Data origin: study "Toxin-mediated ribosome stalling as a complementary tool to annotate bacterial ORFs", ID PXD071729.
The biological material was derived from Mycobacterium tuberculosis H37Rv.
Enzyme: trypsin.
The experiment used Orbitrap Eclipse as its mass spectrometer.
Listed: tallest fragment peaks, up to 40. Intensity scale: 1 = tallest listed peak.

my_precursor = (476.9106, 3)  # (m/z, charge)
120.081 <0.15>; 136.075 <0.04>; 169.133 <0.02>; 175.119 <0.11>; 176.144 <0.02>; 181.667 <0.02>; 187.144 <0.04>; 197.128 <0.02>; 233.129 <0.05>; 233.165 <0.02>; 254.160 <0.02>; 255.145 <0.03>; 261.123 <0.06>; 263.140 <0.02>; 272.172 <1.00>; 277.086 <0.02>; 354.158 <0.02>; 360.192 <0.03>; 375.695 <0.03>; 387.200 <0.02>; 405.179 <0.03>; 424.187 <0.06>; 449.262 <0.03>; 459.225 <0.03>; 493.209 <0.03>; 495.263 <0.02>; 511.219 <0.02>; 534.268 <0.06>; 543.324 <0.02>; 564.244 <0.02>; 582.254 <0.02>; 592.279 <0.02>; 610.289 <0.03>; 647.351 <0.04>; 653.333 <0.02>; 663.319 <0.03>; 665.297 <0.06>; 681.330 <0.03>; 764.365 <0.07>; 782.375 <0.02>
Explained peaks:
175.12,y1
272.17,y2
387.20,y3
534.27,y4
647.35,y5
197.13,b2
360.19,b3
610.29,b5
681.33,b6
782.38,b7
254.16,y2-H2O
255.15,y2-NH3
592.28,b5-H2O
663.32,b6-H2O
764.37,b7-H2O
169.13,a2
653.33,a6
233.13,int PY-CO
261.12,int PY
424.19,int PYY
511.22,int PYYS
582.25,int PYYSA
120.08,Imm-F
136.08,Imm-Y
Proposed peptide: VPYYSATLFDPR [0.99]
Modifications: none
Calculated monoisotopic mass: 1427.7085 Da
Precursor error: +1.0 ppm
Explained intensity: 82%
Bond coverage: 9 of 11
Protein match: Probable multifunctional mycocerosic acid synthase membrane-associated Mas (mas, I6Y231)
Position in protein: 752-763
Species: Mycobacterium tuberculosis
Neutral mass: 1427.710 Da
Order not fixed by the main ion series: V1-P2, Y4-S5